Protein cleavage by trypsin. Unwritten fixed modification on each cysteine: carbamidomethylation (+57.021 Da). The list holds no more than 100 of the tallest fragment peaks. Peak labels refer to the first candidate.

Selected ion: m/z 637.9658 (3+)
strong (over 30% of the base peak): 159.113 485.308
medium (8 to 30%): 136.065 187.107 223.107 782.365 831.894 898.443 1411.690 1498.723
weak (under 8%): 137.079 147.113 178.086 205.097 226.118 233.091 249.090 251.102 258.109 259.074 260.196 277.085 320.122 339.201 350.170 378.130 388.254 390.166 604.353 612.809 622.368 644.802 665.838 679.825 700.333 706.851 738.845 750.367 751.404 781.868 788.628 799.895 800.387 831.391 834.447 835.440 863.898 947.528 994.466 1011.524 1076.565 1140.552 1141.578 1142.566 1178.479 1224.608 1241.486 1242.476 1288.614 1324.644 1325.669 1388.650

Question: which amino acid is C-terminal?
The residue is lysine (K).

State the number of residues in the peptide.
Peptide length = 16 residues.

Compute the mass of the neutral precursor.
In daltons, 1910.876, from (m/z − 1.00728) × 3.

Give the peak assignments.
147.113 y_1
159.113 a_2
187.107 b_2
223.107 int YS-28
226.118 int PQ
233.091 int YS-18
249.090 int TM(+15.99)
251.102 int YS
259.074 int M(+15.99)E-18
260.196 y_2
277.085 int M(+15.99)E
339.201 int PQI
350.170 b_3
378.130 int TM(+15.99)E
388.254 y_3
390.166 int M(+15.99)EL
485.308 y_4
622.368 y_5
751.404 y_6
781.868 y_13(2+)
834.447 y_7-64
898.443 y_7
947.528 y_8-64
1011.524 y_8
1076.565 y_9-64
1324.644 y_11-64
1388.650 y_11
1411.690 y_12-64
1498.723 y_13-64

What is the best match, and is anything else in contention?
SVYSSTM(+15.99)ELM(+15.99)EHPQIK
Match probability: 99%

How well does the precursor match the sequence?
Compared with the calculated m/z (637.9657), the error amounts to +0.1 ppm.

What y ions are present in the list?
y1, y2, y3, y4, y5, y6, y7, y8, y11 and y13.

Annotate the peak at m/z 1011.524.
m/z 1011.524 is assigned as y_8, that is, the last 8 residues (LMEHPQIK), charge 1+.

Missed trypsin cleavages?
Count: 0.